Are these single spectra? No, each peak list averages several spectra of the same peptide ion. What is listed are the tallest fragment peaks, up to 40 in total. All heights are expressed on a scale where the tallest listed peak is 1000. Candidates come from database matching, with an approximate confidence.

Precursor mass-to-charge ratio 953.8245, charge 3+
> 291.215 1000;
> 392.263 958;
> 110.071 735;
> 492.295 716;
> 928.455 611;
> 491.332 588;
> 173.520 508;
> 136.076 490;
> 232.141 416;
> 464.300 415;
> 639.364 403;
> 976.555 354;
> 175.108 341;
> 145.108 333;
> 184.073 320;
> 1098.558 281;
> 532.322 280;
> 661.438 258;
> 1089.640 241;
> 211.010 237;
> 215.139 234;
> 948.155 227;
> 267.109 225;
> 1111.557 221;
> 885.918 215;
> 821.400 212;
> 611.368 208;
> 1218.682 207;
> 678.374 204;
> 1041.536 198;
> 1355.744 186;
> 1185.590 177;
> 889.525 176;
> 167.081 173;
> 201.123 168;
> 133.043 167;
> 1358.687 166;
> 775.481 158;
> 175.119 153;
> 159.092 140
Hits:
#1 [iTRAQ4plex]-SLFFSSDIGFC[Carbamidomethyl]VHELSNNGIVTK[iTRAQ4plex] (0.99)
Modified residues: an iTRAQ 4-plex tag on the N-terminus, carbamidomethylation on C11 and an iTRAQ 4-plex tag on K23
Matched intensity: 74%
Backbone bonds with an ion: 16 of 22
Source protein: Glideosome-associated protein 50 (GAP50, Q8I2X3)
Protein positions: 290-312
Protein's organism: Plasmodium falciparum
Order taken from the database: L2-F3, S5-D7, F10-V12, G19-I20
Annotated peaks: 110.071 is H immonium, 133.043 is C(cam) immonium, 145.108 is intact tag, 201.123 is LS internal, 232.141 is b1, 267.109 is HE internal, 291.215 is y1, 392.263 is y2, 464.300 is a3, 491.332 is y3, 492.295 is b3, 611.368 is a4, 639.364 is b4, 661.438 is y5, 678.374 is y11²⁺, 775.481 is y6, 821.400 is b13²⁺, 885.918 is b14²⁺, 889.525 is y7, 928.455 is b7, 948.155 is precursor-NH3³⁺, 976.555 is y8, 1041.536 is b8, 1089.640 is y9, 1098.558 is b9, 1218.682 is y10, 1355.744 is y11

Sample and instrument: Sampled organism(s): Plasmodium falciparum. Fragmentation used: HCD.